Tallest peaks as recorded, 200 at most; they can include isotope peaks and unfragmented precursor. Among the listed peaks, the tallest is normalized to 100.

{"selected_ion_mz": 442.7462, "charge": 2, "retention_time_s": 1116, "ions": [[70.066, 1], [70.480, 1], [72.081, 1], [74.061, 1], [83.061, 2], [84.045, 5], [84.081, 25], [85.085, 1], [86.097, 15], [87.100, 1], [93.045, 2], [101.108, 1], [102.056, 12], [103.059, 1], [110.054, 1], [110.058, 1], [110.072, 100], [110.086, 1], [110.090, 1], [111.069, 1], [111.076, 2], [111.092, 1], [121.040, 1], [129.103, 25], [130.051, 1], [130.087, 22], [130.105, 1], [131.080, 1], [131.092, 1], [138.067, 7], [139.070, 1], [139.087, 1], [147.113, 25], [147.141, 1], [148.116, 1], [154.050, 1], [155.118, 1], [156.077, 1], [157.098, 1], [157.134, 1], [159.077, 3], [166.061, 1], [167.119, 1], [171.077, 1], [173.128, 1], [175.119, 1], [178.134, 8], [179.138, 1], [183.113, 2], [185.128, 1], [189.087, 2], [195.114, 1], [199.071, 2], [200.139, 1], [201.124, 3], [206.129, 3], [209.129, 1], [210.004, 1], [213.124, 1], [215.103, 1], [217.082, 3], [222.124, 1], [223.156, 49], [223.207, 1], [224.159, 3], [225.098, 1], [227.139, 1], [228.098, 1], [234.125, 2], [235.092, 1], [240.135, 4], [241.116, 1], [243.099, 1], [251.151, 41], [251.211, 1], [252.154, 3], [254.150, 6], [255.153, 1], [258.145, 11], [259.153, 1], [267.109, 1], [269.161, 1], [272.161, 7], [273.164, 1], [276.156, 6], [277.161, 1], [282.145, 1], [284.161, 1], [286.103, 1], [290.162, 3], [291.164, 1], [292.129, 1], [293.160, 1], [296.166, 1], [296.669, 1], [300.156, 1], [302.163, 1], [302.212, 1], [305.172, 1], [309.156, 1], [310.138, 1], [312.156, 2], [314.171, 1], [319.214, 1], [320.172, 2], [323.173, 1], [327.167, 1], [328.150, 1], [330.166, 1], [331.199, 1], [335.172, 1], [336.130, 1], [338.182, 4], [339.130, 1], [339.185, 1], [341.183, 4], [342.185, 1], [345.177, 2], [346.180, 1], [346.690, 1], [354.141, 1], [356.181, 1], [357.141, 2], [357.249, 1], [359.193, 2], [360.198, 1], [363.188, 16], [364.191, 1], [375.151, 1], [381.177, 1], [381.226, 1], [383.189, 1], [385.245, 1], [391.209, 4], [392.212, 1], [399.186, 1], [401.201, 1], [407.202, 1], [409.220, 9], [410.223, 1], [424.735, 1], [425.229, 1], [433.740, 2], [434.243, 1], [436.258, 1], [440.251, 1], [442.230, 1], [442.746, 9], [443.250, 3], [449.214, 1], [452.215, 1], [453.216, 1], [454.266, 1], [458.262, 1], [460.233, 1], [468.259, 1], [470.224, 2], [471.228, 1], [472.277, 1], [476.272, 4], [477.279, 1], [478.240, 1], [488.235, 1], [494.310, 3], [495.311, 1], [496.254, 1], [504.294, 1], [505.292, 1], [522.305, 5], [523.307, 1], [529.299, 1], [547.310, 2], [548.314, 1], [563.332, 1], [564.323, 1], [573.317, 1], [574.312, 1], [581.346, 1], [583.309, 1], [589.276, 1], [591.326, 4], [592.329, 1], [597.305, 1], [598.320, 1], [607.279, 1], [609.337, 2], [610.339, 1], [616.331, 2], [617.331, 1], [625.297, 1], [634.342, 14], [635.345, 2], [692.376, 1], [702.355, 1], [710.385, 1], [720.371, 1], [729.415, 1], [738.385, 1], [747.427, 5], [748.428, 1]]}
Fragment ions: 147.11 -> y1, 276.16 -> y2, 363.19 -> y3, 476.27 -> y4, 547.31 -> y5, 634.34 -> y6, 747.43 -> y7, 251.15 -> b2, 338.18 -> b3, 409.22 -> b4, 522.31 -> b5, 609.34 -> b6, 305.17 -> b6²⁺, 738.39 -> b7, 129.10 -> y1-H2O, 130.09 -> y1-NH3, 258.15 -> y2-H2O, 345.18 -> y3-H2O, 458.26 -> y4-H2O, 529.30 -> y5-H2O, 616.33 -> y6-H2O, 729.42 -> y7-H2O, 320.17 -> b3-H2O, 391.21 -> b4-H2O, 504.29 -> b5-H2O, 591.33 -> b6-H2O, 296.17 -> b6-H2O²⁺, 720.37 -> b7-H2O, 223.16 -> a2, 381.23 -> a4, 494.31 -> a5, 581.35 -> a6, 710.39 -> a7, 433.74 -> parent-H2O²⁺, 442.75 -> parent²⁺, 131.08 -> int SA-CO, 157.13 -> int AL-CO, 159.08 -> int SA, 173.13 -> int LS-CO, 183.11 -> int LS-H2O, 185.13 -> int AL, 189.09 -> int SE-CO, 199.07 -> int SE-H2O, 201.12 -> int LS, 217.08 -> int SE, 254.15 -> int LSA-H2O, 272.16 -> int LSA, 312.16 -> int LSE-H2O, 330.17 -> int LSE, 359.19 -> int SALS, 385.25 -> int LSAL, 401.20 -> int ALSE, 84.05 -> immonium E-H2O, 84.08 -> immonium K-NH3, 86.10 -> immonium L/I, 101.11 -> immonium K, 102.06 -> immonium E, 110.07 -> immonium H, 85.09 -> immonium K-NH3+i, 87.10 -> immonium L/I+i, 103.06 -> immonium E+i, 130.11 -> y1-H2O+i, 131.09 -> y1-NH3+i, 148.12 -> y1+i, 224.16 -> a2+i, 252.15 -> b2+i, 255.15 -> int LSA-H2O+i, 273.16 -> int LSA+i, 277.16 -> y2+i, 296.67 -> b6-H2O²⁺+i, 339.19 -> b3+i, 346.18 -> y3-H2O+i, 360.20 -> int SALS+i, 364.19 -> y3+i, 392.21 -> b4-H2O+i, 410.22 -> b4+i, 434.24 -> parent-H2O²⁺+i, 443.25 -> parent²⁺+i, 477.28 -> y4+i, 495.31 -> a5+i, 523.31 -> b5+i, 548.31 -> y5+i, 592.33 -> b6-H2O+i, 610.34 -> b6+i, 617.33 -> y6-H2O+i, 635.35 -> y6+i, 748.43 -> y7+i
First choice: HLSALSEK
How sure: near certain
Competing matches: none close
Modifications: none | Elemental formula: C38H65N11O13 | Matched intensity: 85% | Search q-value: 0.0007 | Protein: Apolipoprotein A-I (APOA1, A0A452S0P0) | Neutral mass: 883.478 Da | Residues the ladder does not order: none

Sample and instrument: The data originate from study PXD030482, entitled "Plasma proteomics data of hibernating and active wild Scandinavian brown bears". Source species: Ursus arctos arctos. EDTA plasma denatured with deoxycholate, reduced, alkylated, 50K MWCO filtration, permeate trypsin digested, StageTip desalted; nanoLC (C18, 60 min gradient) Q Exactive HF, data-dependent top-20 HCD, positive mode. Conditions of this sample: material: blood plasma (EDTA); extract: 50K MWCO filter permeate. Proteolysis: trypsin. Note that the data were acquired on Q Exactive HF with HCD fragmentation.